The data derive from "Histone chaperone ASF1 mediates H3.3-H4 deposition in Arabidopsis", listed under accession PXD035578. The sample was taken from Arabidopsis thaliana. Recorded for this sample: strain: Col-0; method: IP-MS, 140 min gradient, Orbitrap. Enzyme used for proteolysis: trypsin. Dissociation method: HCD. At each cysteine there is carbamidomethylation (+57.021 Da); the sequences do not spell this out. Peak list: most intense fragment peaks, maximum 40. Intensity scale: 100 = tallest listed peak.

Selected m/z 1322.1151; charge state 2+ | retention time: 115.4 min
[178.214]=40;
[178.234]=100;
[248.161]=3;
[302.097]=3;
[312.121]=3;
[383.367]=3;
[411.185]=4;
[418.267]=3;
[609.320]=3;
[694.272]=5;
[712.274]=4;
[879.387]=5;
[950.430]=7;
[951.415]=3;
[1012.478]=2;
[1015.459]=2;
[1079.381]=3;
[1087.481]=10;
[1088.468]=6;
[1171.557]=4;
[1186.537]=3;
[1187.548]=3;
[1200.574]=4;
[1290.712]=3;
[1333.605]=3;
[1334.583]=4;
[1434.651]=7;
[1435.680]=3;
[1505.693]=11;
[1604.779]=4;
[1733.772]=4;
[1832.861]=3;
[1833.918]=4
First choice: DEGPPSEVVEVATFVHACEGDAVTK 0.99
Chemical formula: C113H175N29O42S
Share of listed intensity explained: 32%
Bonds covered: 13 of 24
Protein's organism: Arabidopsis thaliana
Stretches of unproven order: D1-G3, P4-E7, V9-E10, C18-D21, A22-V23, T24-K25
Fragment assignments:
m/z 248.161: y2
m/z 302.097: b3
m/z 411.185: internal-PPSE
m/z 418.267: y4
m/z 609.320: internal-PPSEVV
m/z 694.272: b7-H2O
m/z 712.274: b7
m/z 879.387: y8
m/z 950.430: y9
m/z 1087.481: y10
m/z 1171.557: y22++
m/z 1186.537: y11
m/z 1187.548: y11 isotope
m/z 1333.605: y12
m/z 1434.651: y13
m/z 1505.693: y14
m/z 1604.779: y15
m/z 1832.861: y17